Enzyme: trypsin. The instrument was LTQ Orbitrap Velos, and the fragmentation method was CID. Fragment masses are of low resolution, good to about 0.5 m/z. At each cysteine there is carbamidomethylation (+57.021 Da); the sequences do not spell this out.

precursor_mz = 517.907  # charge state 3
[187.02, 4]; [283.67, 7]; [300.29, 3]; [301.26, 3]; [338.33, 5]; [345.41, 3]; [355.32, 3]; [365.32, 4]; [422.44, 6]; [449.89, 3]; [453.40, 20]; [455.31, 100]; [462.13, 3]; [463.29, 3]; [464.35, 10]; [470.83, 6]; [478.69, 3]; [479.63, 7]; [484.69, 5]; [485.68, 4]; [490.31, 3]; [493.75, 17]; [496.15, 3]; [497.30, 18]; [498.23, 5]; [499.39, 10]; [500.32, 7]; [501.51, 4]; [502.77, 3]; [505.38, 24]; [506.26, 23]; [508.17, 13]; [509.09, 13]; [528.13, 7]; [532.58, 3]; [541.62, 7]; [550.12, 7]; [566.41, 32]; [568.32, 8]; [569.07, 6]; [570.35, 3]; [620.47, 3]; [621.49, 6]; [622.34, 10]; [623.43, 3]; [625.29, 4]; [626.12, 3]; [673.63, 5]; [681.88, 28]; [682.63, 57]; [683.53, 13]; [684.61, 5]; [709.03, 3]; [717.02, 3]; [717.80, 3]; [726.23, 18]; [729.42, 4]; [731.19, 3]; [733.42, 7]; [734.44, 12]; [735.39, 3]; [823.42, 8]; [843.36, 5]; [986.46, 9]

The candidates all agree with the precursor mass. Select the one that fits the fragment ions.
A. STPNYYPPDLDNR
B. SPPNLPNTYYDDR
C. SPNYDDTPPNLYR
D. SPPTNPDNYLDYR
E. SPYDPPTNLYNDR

Answer: D

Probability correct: 99%
Fragment ions:
| m/z | ion |
|---|---|
| 338.33 | y(2) +YR |
| 453.40 | y(3) +D |
| 566.41 | y(4) +L |
| 729.42 | y(5) +Y |
| 843.36 | y(6) +N |
| 422.44 | y(6)++ |
| 497.30 | b(5) |
| 823.42 | b(8) +PDN |
| 986.46 | b(9) +Y |
| 493.75 | b(9)++ |
| 498.23 | b(5) isotope |